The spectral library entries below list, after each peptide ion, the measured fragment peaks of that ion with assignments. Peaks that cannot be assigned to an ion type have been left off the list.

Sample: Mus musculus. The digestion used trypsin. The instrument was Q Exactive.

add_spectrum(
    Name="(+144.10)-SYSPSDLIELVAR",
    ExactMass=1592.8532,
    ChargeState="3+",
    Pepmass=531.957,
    productMz=[136.076,145.108,158.092,175.119,215.139,229.129,232.141,243.134,246.156,345.224,395.203,458.308,464.226,482.237,587.351,648.314,700.435,763.343,781.349,894.435],
    rel_int=[21,20,6,40,12,10,6,17,14,22,8,38,23,36,81,9,36,7,100,22],
    annotation=["immonium Y","intact tag","y1-NH3","y1","int(IE-CO)","y2-NH3","b1","int(IE)","y2","y3","b2","y4","b3-H2O","b3","y5","b5-H2O","y6","b6-H2O","b6","b7"]
)
Est. probability: 99%

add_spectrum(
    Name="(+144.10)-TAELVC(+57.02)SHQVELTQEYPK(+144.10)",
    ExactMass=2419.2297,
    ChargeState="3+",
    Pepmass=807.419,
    productMz=[110.071,136.076,145.109,218.161,230.113,246.157,258.109,266.125,291.215,317.194,359.156,388.267,418.242,446.237,512.754,521.760,531.326,551.332,559.321,585.789,635.323,658.390,699.844,790.425,791.410,818.420,887.441,905.452,909.482],
    rel_int=[34,4,13,7,6,11,4,7,31,4,6,100,5,37,5,8,6,16,46,21,6,26,8,5,5,8,7,7,4],
    annotation=["immonium H","immonium Y","intact tag","a1","int(TQ)","b1","int(QE)","int(HQ)","y1","b2","int(TQE)","y2","a3","b3","b8-H2O(2+)","b8(2+)","a4","y3","b4","b9(2+)","b10(2+)","b5","b11(2+)","y5-H2O","y5-NH3","b6","b7-H2O","b7","y6"]
)
Est. probability: 99%

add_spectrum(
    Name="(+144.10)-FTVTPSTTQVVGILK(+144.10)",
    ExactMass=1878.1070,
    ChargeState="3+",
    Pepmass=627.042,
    productMz=[120.081,145.108,185.092,230.114,291.215,292.178,393.226,404.299,492.294,517.383,574.405,575.332,593.342,673.473,772.542,777.427,860.465,961.513,1107.583],
    rel_int=[32,33,15,16,100,28,17,88,41,19,97,62,89,78,21,17,19,12,13],
    annotation=["immonium F","intact tag","int(PS)","int(TQ)","y1","b1","b2","y2","b3","y3","y4","b4-H2O","b4","y5","y6","b6","b7-H2O","b8-H2O","b9"]
)
Est. probability: 99%

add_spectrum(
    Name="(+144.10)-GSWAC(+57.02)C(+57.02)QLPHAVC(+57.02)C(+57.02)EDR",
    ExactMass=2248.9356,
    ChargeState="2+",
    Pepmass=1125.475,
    productMz=[110.071,175.119,207.124,235.119,261.168,289.162,306.155,405.224,447.246,475.242,546.284,678.317,706.308,739.249,838.322,866.338,909.354,994.400,1107.489,1143.469],
    rel_int=[10,49,15,28,14,44,25,21,81,71,51,13,22,24,14,13,42,44,20,100],
    annotation=["immonium H","y1","int(PH-CO)","int(PH)","a2","b2","int(PHA)","int(PHAV)","a3","b3","b4","a5","b5","y5","y6","b6","y7","b7","b8","y9"]
)
Est. probability: 99%

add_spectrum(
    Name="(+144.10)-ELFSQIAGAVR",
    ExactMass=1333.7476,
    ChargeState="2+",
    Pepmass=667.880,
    productMz=[120.081,145.108,158.092,175.119,216.098,246.157,257.161,274.152,359.241,387.236,402.246,456.256,473.283,506.309,534.304,586.367,603.326,621.337,658.876,697.399,714.427,731.384,749.391,801.457,862.485,948.526,1061.610],
    rel_int=[24,37,14,75,10,59,15,100,14,50,16,9,35,21,26,30,15,11,10,9,24,16,30,98,9,96,94],
    annotation=["immonium F","intact tag","y1-NH3","y1","int(SQ)","a1","y2-NH3","b1","a2","b2","y4","y5-NH3","y5","a3","b3","y6","b4-H2O","b4","precursor-H2O(2+)","y7-NH3","y7","b5-H2O","b5","y8","b6","y9","y10"]
)
Est. probability: 99%

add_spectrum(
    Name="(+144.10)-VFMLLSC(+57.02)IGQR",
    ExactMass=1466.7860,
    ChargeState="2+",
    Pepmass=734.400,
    productMz=[120.081,145.108,158.092,175.119,216.183,244.176,286.150,343.172,360.199,361.153,391.246,392.201,456.257,473.283,494.292,522.286,616.290,633.313,635.370,720.344,748.453,815.419,833.430,946.515,1077.553,1206.607,1224.621],
    rel_int=[16,47,11,56,22,32,9,14,11,8,51,14,9,14,25,60,9,9,26,45,9,10,62,72,53,11,100],
    annotation=["immonium F","intact tag","y1-NH3","y1","a1","b1","y2-NH3","y3-NH3","y3","int(LSC(+57.02))","b2","int(FML)","y4-NH3","y4","a3","b3","y5-NH3","y5","b4","y6","b5","y7-H2O","y7","y8","y9","y10-H2O","y10"]
)
Est. probability: 99%